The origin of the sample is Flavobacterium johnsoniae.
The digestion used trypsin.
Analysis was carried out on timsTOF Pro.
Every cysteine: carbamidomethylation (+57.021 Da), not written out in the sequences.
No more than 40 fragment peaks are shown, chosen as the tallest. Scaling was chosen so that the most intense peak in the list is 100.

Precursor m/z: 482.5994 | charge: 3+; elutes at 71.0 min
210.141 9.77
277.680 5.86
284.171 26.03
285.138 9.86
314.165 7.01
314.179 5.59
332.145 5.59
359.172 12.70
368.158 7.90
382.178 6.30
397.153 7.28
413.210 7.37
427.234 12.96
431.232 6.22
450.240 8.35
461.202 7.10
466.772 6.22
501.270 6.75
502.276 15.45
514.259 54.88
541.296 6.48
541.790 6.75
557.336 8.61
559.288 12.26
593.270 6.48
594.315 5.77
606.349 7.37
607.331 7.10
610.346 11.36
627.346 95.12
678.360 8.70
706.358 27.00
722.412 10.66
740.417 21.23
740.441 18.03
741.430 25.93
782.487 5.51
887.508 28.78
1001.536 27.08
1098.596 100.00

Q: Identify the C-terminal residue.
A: Lysine, symbol K.

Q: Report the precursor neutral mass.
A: The value is 1444.776 Da, the product of (m/z − 1.00728) and 3.

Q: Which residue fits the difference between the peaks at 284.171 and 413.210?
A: A residue mass of 129.043, that of glutamate (E), matches the observed gap of 129.039.

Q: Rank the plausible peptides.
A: YAIPNFLLTEHK - almost certain

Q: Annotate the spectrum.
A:
284.17 → y2
314.18 → y5++
359.17 → PNF internal
368.16 → TEH internal
413.21 → y3
427.23 → b4-H2O
501.27 → y8++
514.26 → y4
541.30 → y9-NH3++
559.29 → b5
606.35 → y10++
627.35 → y5
678.36 → a6
706.36 → b6
722.41 → y6-H2O
740.44 → y6
887.51 → y7
1001.54 → y8
1098.60 → y9

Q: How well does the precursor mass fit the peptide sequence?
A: Error +3.4 ppm vs. calculated m/z 482.5978.

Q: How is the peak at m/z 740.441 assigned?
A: The ion at m/z 740.441 is y6, corresponding to the last 6 residues (LLTEHK), charge 1+.

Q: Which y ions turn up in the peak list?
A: y2, y3, y4, y5, y6, y7, y8, y9 and y10.